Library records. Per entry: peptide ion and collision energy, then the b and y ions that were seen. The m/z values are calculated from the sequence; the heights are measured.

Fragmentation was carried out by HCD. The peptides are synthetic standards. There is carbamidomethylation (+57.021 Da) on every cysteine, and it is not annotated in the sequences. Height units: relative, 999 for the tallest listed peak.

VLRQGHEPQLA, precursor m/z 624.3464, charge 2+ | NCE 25
203.139 30 y2
331.198 30 y3
369.261 40 b3
410.725 20 b7 2+
428.250 529 y4
459.251 60 b8 2+
497.319 30 b4
518.270 40 y9 2+
523.281 849 b9 2+
554.341 20 b5
557.293 50 y5
574.812 20 y10 2+
579.823 999 b10 2+
691.400 160 b6
694.352 20 y6
820.442 859 b7
879.432 20 y8
917.495 20 b8
1035.533 40 y9
1045.554 40 b9

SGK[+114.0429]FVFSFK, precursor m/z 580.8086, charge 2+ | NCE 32
145.061 40 b2
147.113 290 y1
294.181 300 y2
381.213 390 y3
387.199 470 b3
508.782 240 y7 2+
528.282 559 y4
534.267 120 b4
537.293 50 y8 2+
627.350 430 y5
633.336 110 b5
774.419 999 y6
780.404 50 b6
867.436 20 b7
1014.504 20 b8
1016.556 70 y7
1073.578 20 y8

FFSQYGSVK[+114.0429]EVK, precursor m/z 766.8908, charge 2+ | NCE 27
147.113 140 y1
246.181 100 y2
295.144 350 b2
375.224 90 y3
382.176 120 b3
510.235 80 b4
512.277 70 y8 2+
576.306 60 y9 2+
617.362 210 y4
619.822 280 y10 2+
673.298 110 b5
693.357 100 y11 2+
716.430 90 y5
803.462 170 y6
860.484 999 y7
1023.547 929 y8
1151.605 160 y9
1238.638 619 y10
1386.669 30 b11